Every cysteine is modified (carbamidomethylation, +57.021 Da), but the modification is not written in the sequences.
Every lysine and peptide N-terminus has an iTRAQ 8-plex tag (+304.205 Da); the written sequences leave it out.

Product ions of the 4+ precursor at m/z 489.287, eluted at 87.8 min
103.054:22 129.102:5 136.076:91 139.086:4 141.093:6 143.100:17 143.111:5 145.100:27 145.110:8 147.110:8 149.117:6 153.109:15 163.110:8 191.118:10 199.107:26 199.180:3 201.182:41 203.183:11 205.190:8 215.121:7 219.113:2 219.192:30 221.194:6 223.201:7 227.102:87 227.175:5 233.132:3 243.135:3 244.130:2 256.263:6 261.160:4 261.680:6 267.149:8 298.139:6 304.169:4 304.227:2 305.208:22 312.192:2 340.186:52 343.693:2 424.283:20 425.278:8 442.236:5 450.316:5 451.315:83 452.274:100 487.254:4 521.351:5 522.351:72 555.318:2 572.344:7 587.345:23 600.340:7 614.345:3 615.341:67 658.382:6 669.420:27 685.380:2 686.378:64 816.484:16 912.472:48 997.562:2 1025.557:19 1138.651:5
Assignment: FYAPELLFFAK (confidence 99%)
Calculated monoisotopic mass: 1953.1225 Da
Share of listed intensity explained: 71%
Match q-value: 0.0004
Taxon: Homo sapiens
Observed mass: 1953.119 Da
Termini: one end was not made by the enzyme
Order taken from the database: P4-E5
Assigned peaks: y1 at 451.32, y2 at 522.35, y2 2+ at 261.68, y3 at 669.42, y4 at 816.48, b1 at 452.27, b2 at 615.34, b3 at 686.38, b5 at 912.47, b6 at 1025.56, a1 at 424.28, a2 at 587.35, a3 at 658.38, a6 at 997.56, int(FA-CO) at 191.12, int(PE-CO) at 199.11, int(LL-CO) at 199.18, int(FA) at 219.11, int(PE) at 227.10, int(LL) at 227.18, int(EL) at 243.14, int(LF) at 261.16, int(APE) at 298.14, int(PEL) at 340.19, imm Y at 136.08

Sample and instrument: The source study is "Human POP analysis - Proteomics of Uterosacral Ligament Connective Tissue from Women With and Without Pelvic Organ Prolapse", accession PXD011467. The sample originates from Homo sapiens. The sample: material: uterosacral ligament connective tissue. enzyme=trypsin. Instrument used: Q Exactive.